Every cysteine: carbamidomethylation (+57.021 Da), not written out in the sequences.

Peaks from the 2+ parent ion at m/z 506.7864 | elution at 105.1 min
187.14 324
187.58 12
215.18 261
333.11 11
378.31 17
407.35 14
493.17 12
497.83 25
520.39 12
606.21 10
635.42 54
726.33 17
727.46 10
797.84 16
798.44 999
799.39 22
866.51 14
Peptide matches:
- TLYDLFLK: near certain, 99%
PTMs: none; Calculated mass: 1011.5641 Da; Error: -5.8 ppm; Intensity explained: 94%; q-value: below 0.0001; Source protein: Uncharacterized protein (AB1Y20_012737, A0AB34ILH2); Neutral mass: 1011.558 Da; Order not fixed by the main ion series: T1-L2, D4-L5, F6-L7
Ions assigned: 187.14 -> a2; 215.18 -> b2; 407.35 -> y3; 497.83 -> precursor-H2O^2; 635.42 -> y5; 798.44 -> y6; 799.39 -> y6+i; 866.51 -> b7

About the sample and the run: Sample from Prymnesium parvum. Sample conditions: strain: 12B1; material: lyophilized cell pellet; extract: tryptic peptides (urea/SDS lysate). Protein cleavage by trypsin. MS instrument: Orbitrap Fusion | fragmentation: CID. Fragment m/z values are accurate only to about 0.5.